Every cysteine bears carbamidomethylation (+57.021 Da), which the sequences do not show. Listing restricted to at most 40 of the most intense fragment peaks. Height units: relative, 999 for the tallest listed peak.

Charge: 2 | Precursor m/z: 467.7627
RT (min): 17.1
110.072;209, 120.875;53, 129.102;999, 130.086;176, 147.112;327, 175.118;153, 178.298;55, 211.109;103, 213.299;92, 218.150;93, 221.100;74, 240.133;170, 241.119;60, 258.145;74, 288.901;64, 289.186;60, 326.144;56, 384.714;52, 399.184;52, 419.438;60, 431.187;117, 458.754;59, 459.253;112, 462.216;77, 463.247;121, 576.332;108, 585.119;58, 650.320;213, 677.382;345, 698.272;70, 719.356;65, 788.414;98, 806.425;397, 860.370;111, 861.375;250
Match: KETLSSAAK - 99%
Modifications: none
Error: -2.4 ppm
Backbone bonds with an ion: 7 of 8
Measured neutral mass: 933.511 Da
Order taken from the database: none
Peak labels:
110.072;209 = none, 120.875;53 = none, 129.102;999 = y1-H2O, 130.086;176 = y1-NH3, 147.112;327 = y1, 175.118;153 = none, 178.298;55 = none, 211.109;103 = none, 213.299;92 = none, 218.150;93 = y2, 221.100;74 = none, 240.133;170 = b2-H2O, 241.119;60 = b2-NH3, 258.145;74 = b2, 288.901;64 = none, 289.186;60 = y3, 326.144;56 = none, 384.714;52 = none, 399.184;52 = none, 419.438;60 = none, 431.187;117 = none, 458.754;59 = p-H2O 2+, 459.253;112 = p-NH3 2+, 462.216;77 = none, 463.247;121 = y5, 576.332;108 = y6, 585.119;58 = none, 650.320;213 = none, 677.382;345 = y7, 698.272;70 = none, 719.356;65 = none, 788.414;98 = b8, 806.425;397 = y8, 860.370;111 = none, 861.375;250 = none

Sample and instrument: Sample from Mus musculus. Conditions of this sample: genotype: wild type; material: spleen; extract: integral membrane fraction (carbonate-extracted); time: adult. Proteolytic enzyme: trypsin.